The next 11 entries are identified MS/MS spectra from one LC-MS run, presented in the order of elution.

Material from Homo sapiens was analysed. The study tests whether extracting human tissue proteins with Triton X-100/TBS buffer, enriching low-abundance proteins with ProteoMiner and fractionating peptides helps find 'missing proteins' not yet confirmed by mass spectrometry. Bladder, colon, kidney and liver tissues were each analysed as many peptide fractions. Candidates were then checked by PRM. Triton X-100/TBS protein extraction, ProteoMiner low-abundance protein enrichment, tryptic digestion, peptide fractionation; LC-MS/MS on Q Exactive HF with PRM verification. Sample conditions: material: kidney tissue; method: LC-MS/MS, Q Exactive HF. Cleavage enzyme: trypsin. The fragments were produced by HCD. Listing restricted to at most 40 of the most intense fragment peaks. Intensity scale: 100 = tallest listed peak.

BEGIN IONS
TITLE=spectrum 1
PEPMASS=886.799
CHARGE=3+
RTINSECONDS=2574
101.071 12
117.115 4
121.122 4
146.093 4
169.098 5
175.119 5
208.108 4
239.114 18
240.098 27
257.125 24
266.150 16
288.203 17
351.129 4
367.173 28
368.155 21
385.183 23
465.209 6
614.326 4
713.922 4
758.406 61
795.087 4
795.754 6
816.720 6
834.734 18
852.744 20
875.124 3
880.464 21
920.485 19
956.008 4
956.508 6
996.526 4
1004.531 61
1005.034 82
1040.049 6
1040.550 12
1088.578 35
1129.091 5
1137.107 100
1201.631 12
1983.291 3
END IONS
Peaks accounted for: 101.071: a1, 169.098: internal PA, 175.119: y1, 239.114: b2-H2O, 240.098: b2-NH3, 257.125: b2, 266.150: internal PPA, 288.203: y2, 367.173: b3-H2O, 368.155: b3-NH3, 385.183: b3, 465.209: b4-NH3, 758.406: y23+++, 880.464: p-H2O+++, 920.485: y18++, 956.008: y19++, 956.508: y19++ isotope, 1004.531: y20++, 1005.034: y20++ isotope, 1040.049: y21++, 1040.550: y21++ isotope, 1088.578: y22++, 1137.107: y23++
Call: QQQPPAPAPAAQGTSSRPQASALELR selected as M+1
Estimated probability: 90%
Chemical formula: C112H185N37O38
Backbone bonds with an ion: 9 of 25
Organism: Homo sapiens
Residues whose order the peaks leave open: P9-E24

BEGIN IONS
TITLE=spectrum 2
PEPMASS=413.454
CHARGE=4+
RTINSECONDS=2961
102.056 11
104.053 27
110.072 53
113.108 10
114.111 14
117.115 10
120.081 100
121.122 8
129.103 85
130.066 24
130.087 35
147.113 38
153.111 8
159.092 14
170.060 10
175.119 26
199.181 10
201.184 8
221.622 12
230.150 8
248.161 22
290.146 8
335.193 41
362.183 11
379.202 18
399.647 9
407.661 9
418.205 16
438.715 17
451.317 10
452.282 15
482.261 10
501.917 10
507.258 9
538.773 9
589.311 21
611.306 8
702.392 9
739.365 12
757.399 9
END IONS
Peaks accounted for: 102.056: imm(E), 104.053: imm(M), 110.072: imm(H), 120.081: imm(F), 129.103: y1-H2O, 130.087: y1-NH3, 147.113: y1, 230.150: y2-H2O, 248.161: y2, 335.193: y3, 438.715: y7++, 482.261: y4, 507.258: y12+++, 538.773: y9++, 611.306: y5, 739.365: y6
Call: MKWESLHQEFSTK
Estimated probability: 99%
Chemical formula: C74H111N19O22S
Backbone bonds with an ion: 9 of 12
Organism: Homo sapiens
Residues whose order the peaks leave open: K2-E4, S5-L6

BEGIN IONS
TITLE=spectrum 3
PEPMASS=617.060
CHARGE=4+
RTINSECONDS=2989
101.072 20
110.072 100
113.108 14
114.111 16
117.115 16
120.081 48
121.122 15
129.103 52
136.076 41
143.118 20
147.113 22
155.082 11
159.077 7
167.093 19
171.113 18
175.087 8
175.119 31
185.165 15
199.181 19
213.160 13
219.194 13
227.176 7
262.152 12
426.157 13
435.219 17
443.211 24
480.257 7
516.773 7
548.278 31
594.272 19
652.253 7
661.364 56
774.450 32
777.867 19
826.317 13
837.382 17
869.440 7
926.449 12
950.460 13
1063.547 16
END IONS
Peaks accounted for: 110.072: imm(H), 175.119: y1, 262.152: y2, 426.157: b4, 548.278: y5, 661.364: y6, 774.450: y7, 777.867: b15++, 826.317: b8
Call: C(+57.02)GAHPTSDKETSVALHLIATNSR
Estimated probability: 90%
Chemical formula: C102H169N33O36S
Backbone bonds with an ion: 8 of 22
Organism: Homo sapiens
Residues whose order the peaks leave open: C1-H4, P5-D8, K9-L15, A19-N21

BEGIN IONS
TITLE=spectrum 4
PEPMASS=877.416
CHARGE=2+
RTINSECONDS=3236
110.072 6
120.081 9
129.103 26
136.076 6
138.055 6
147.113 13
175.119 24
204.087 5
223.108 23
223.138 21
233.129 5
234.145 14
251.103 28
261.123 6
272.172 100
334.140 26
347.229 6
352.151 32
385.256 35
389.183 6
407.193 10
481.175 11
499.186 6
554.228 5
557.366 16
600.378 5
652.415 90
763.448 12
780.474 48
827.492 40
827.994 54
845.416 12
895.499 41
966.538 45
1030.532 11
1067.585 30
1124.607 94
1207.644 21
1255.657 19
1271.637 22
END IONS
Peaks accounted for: 136.076: imm(Y), 175.119: y1, 223.108: a2, 251.103: b2, 272.172: y2, 334.140: b3-H2O, 352.151: b3, 385.256: y3, 481.175: b4-H2O, 499.186: b4, 652.415: y6, 763.448: y7-NH3, 780.474: y7, 845.416: p-CH4SO++, 895.499: y8, 966.538: y9, 1067.585: y10, 1124.607: y11, 1255.657: y12
Call: SYTM(+15.99)MGTADQPGLIPR
Estimated probability: 95%
Chemical formula: C74H120N20O25S2
Backbone bonds with an ion: 12 of 15
Organism: Homo sapiens
Residues whose order the peaks leave open: S1-Y2, P11-L13

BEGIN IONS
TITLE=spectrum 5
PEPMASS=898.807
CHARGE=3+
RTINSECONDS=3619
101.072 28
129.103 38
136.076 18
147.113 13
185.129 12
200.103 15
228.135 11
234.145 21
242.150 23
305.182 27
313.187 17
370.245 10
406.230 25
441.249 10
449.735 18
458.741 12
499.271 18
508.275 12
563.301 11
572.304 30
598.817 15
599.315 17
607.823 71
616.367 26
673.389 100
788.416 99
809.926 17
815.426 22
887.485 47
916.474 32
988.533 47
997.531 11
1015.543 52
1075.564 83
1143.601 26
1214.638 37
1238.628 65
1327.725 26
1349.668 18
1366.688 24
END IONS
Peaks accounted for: 101.072: imm(Q), 129.103: y1-H2O, 136.076: imm(Y), 147.113: y1, 185.129: internal AL, 200.103: internal QA, 228.135: internal VQ, 234.145: y2, 242.150: internal LQ, 305.182: y3, 313.187: internal QAL, 370.245: b3, 406.230: y4, 441.249: internal QALQ, 449.735: b8-H2O++, 458.741: b8++, 499.271: b9-H2O++, 508.275: b9++, 563.301: b10-H2O++, 572.304: b10++, 598.817: b11-H2O++, 599.315: b11-NH3++, 607.823: b11++, 616.367: y6, 673.389: y7, 788.416: y8, 809.926: b14++, 815.426: b7, 887.485: y9, 916.474: b8, 988.533: y10, 997.531: b9-H2O, 1015.543: b9, 1075.564: y11, 1143.601: b10, 1214.638: b11, 1238.628: y12, 1327.725: b12, 1349.668: y13-NH3, 1366.688: y13
Call: KLQESTQTVQALQYSTVDGPLTASK selected as M+1
Estimated probability: 90%
Chemical formula: C116H193N31O42
Backbone bonds with an ion: 18 of 24
Organism: Homo sapiens
Residues whose order the peaks leave open: K1-Q3, E4-Q7, P20-L21

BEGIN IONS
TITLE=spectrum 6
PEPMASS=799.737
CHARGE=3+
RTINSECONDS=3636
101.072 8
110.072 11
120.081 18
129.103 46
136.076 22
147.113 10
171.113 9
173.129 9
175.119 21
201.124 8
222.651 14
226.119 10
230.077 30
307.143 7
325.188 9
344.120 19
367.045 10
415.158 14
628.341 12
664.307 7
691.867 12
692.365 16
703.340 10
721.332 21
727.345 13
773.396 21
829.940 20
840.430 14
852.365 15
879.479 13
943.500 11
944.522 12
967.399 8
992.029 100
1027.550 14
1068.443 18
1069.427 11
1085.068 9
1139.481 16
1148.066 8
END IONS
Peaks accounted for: 101.072: imm(Q), 136.076: imm(Y), 175.119: y1, 226.119: internal PQ, 230.077: b2, 325.188: internal PQV, 344.120: b3, 415.158: b4, 691.867: y13++, 692.365: y13++ isotope, 703.340: b13-NH3++, 721.332: b7-H2O, 773.396: y14++, 829.940: y15++, 879.479: y16++, 943.500: y17++, 992.029: y18++, 1027.550: y19++
Call: NDNAPQVLYPRPGGSSVEMLPR
Estimated probability: 90%
Chemical formula: C103H165N31O33S
Backbone bonds with an ion: 9 of 21
Organism: Homo sapiens
Residues whose order the peaks leave open: N1-D2, P10-P21

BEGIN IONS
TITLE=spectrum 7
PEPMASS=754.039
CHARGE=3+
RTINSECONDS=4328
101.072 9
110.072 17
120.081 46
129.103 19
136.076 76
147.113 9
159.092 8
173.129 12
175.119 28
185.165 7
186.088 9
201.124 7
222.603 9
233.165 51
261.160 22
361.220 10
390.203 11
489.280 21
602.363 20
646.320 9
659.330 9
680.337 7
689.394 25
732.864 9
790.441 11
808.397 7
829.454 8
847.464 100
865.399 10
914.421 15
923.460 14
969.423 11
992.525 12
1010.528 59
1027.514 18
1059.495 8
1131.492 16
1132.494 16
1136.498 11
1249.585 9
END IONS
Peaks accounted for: 101.072: imm(Q), 120.081: imm(F), 136.076: imm(Y), 173.129: internal SI-CO, 175.119: y1, 186.088: internal GQ, 201.124: internal SI, 233.165: a2, 261.160: b2, 361.220: y3, 390.203: b3, 489.280: y4, 602.363: y5, 646.320: b6, 689.394: y6, 790.441: y7, 829.454: y8-H2O, 847.464: y8, 992.525: y9-H2O, 1010.528: y9, 1136.498: b10, 1249.585: b11
Call: FIEAGQFNDNLYGTSIQSVR selected as M+1
Estimated probability: 90%
Chemical formula: C100H151N27O33
Backbone bonds with an ion: 12 of 19
Organism: Homo sapiens
Residues whose order the peaks leave open: F1-I2, A4-Q6, F7-N10, S18-V19

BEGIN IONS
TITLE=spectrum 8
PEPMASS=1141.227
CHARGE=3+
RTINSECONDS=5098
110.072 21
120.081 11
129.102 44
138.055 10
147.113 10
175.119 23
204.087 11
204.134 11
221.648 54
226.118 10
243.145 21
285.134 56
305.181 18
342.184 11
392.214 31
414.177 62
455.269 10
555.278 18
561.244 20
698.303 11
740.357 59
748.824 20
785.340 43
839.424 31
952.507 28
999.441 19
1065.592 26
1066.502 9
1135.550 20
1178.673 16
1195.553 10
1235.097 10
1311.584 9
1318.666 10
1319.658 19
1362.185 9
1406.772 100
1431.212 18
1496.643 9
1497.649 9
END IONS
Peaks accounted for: 110.072: imm(H), 120.081: imm(F), 129.102: y1-H2O, 147.113: y1, 204.134: y2, 243.145: internal NK, 285.134: b2, 305.181: y3, 342.184: internal PMI, 392.214: y4, 414.177: b3, 455.269: internal PMIL, 555.278: y5, 561.244: b4, 698.303: b5, 740.357: y7, 748.824: b13++, 785.340: b6, 839.424: y8, 952.507: y9, 999.441: b17-NH3++, 1065.592: y10, 1066.502: b9, 1178.673: y11, 1195.553: b10, 1318.666: y24++, 1362.185: y25++, 1406.772: y13, 1496.643: b13, 1497.649: b13 isotope
Call: FHEFHSPALEDADFENKPMILLVGQYSTGK selected as M+1
Estimated probability: 90%
Chemical formula: C156H230N38O47S
Backbone bonds with an ion: 19 of 29
Organism: Homo sapiens
Residues whose order the peaks leave open: F1-H2, P7-L9, D11-D13, F14-K17, P18-M19, G24-Q25

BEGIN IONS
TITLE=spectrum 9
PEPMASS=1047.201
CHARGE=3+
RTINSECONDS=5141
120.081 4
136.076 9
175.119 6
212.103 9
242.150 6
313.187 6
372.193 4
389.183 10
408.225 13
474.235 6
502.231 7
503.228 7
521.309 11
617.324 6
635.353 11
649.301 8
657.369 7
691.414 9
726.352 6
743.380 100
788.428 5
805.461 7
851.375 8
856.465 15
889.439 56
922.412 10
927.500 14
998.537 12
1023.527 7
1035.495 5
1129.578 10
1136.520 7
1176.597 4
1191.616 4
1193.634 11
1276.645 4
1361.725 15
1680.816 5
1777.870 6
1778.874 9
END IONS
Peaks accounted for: 120.081: imm(F), 136.076: imm(Y), 175.119: y1, 212.103: internal PN, 372.193: y6++, 389.183: internal PYQ, 408.225: internal VPNP, 502.231: internal PPSGY, 503.228: internal NPYQ, 521.309: internal PNPVI, 635.353: internal PNPVIN, 649.301: internal PPSGYF, 691.414: b7, 726.352: y6-NH3, 743.380: y6, 788.428: b8-NH3, 805.461: b8, 856.465: y7, 889.439: y16++, 927.500: y8, 998.537: y9, 1129.578: y10, 1176.597: b11-NH3, 1193.634: b11, 1276.645: y11, 1361.725: b13, 1680.816: y15, 1777.870: y16, 1778.874: y16 isotope
Call: AVPNPVINPYQPAPPSGYFMAAIPQTQNR selected as M+1
Estimated probability: 90%
Chemical formula: C143H216N38O40S
Backbone bonds with an ion: 12 of 28
Organism: Homo sapiens
Residues whose order the peaks leave open: A1-I7, P9-Q11, P12-A13, P15-Y18, P24-N28

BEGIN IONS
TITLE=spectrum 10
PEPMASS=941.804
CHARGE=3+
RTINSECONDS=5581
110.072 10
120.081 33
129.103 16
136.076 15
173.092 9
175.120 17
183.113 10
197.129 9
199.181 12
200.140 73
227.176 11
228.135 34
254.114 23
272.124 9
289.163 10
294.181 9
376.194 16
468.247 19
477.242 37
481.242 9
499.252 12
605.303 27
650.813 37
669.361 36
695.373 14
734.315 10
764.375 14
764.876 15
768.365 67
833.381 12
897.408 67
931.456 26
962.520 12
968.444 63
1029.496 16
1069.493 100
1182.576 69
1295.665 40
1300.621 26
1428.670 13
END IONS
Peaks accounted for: 120.081: imm(F), 136.076: imm(Y), 173.092: internal TA, 175.120: y1, 197.129: internal PV, 199.181: internal LL-CO, 200.140: a2, 227.176: internal LL, 228.135: b2, 254.114: internal PSS-H2O, 272.124: internal PSS, 289.163: y2, 376.194: y3, 468.247: internal PSSPV, 477.242: y4, 481.242: b5-H2O, 499.252: b5, 605.303: y5, 695.373: b7, 768.365: y6, 897.408: y7, 968.444: y8, 1069.493: y9, 1182.576: y10, 1295.665: y11, 1428.670: b14
Call: NLPSSPVFGSNVDNVLLTAEYQTSNR selected as M+1
Estimated probability: 90%
Chemical formula: C122H192N34O43
Backbone bonds with an ion: 15 of 25
Organism: Homo sapiens
Residues whose order the peaks leave open: N1-L2, P3-S5, P6-V7, F8-N14

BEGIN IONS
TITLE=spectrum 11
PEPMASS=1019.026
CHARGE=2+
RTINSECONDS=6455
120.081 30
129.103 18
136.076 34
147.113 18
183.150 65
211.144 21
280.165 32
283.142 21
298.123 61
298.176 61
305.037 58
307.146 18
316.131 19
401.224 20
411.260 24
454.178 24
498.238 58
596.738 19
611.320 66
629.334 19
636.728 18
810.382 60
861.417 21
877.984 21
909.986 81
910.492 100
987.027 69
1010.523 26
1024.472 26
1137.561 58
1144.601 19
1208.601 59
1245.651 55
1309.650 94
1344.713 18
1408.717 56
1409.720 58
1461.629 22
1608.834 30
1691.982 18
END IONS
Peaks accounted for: 129.103: y1-H2O, 147.113: y1, 183.150: internal PL-CO, 211.144: internal PL, 280.165: internal SPL-H2O, 298.123: b3-H2O, 298.176: internal SPL, 307.146: y2, 316.131: b3, 411.260: internal PLSI, 454.178: y3, 498.238: b5-H2O, 611.320: b6-H2O, 629.334: b6, 810.382: y6, 861.417: y7-CH4SO, 877.984: y16-CH4SO++, 909.986: y16++, 910.492: y16++ isotope, 987.027: p-CH4SO++, 1010.523: p-NH3++, 1024.472: y8, 1137.561: y9, 1144.601: y10-CH4SO, 1208.601: y10, 1245.651: y11-CH4SO, 1309.650: y11, 1344.713: y12-CH4SO, 1408.717: y12, 1409.720: y12 isotope, 1608.834: y14
Call: MSPLSIVTALVDKIDM(+15.99)C(+57.02)K
Estimated probability: 99%
Chemical formula: C87H153N21O28S3
Backbone bonds with an ion: 12 of 17
Organism: Homo sapiens
Residues whose order the peaks leave open: M1-S2, S5-I6, V11-D12, K13-D15